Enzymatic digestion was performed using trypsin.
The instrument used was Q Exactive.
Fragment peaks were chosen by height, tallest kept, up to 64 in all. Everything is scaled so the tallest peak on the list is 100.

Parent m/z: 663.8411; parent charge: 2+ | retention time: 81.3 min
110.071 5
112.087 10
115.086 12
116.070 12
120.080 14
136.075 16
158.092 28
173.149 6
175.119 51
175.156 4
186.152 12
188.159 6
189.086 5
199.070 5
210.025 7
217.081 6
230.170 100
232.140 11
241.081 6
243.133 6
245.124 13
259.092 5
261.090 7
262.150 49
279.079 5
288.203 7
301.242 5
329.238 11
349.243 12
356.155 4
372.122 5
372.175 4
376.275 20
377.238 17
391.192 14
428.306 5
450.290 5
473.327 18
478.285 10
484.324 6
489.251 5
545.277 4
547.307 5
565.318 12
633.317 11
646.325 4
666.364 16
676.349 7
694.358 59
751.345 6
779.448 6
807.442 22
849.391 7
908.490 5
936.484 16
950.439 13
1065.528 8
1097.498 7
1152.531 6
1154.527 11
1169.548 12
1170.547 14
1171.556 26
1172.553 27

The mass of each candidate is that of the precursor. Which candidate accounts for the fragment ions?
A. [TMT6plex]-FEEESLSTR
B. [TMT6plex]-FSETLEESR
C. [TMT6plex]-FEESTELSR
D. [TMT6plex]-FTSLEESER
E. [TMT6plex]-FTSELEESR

The answer is E. Matches (b and y ions) = 3 for A, 10 for B, 5 for C, 9 for D and 13 for E.

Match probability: 99%
Labelled peaks:
mz,ion
112.087,R-NH3 immonium
120.080,F immonium
158.092,y1-NH3
175.119,y1
189.086,internal TS
199.070,internal SE-H2O
217.081,internal SE
230.170,tag ion
241.081,internal EE-H2O
243.133,internal EL
245.124,y2-NH3
259.092,internal EE
262.150,y2
349.243,a1
372.175,internal ELE
377.238,b1
391.192,y3
450.290,a2
478.285,b2
547.307,b3-H2O
565.318,b3
633.317,y5
666.364,a4
676.349,b4-H2O
694.358,b4
779.448,a5
807.442,b5
849.391,y7
908.490,a6
936.484,b6
950.439,y8
1065.528,b7